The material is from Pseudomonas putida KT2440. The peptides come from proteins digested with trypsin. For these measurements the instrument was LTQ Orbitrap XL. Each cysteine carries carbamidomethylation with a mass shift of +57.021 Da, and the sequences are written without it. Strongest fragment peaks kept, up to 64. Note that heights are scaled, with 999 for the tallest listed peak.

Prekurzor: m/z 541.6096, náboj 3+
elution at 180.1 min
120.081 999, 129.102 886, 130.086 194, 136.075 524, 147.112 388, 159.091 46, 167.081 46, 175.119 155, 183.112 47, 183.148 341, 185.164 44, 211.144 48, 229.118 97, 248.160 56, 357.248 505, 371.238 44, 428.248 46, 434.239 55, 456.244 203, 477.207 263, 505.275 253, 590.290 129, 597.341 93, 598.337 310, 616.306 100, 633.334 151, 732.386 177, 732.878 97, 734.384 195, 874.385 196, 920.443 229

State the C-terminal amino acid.
K (lysine).

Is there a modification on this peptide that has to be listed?
None.

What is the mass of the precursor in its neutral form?
Neutral mass = 3 × (m/z − 1.00728) = 1621.807 Da.

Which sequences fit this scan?
FSNQLLDATQAWTK
Estimated confidence: 0.99
Close rivals: none close

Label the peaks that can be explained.
120.081 (immonium F); 129.102 (y1-18); 130.086 (y1-17); 147.112 (y1); 159.091 (immonium W); 229.118 (internal LD); 248.160 (y2); 434.239 (y3); 477.207 (b4); 505.275 (y4); 590.290 (b5); 616.306 (y5-17); 633.334 (y5); 734.384 (y6); 920.443 (y8)

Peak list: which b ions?
b4 and b5.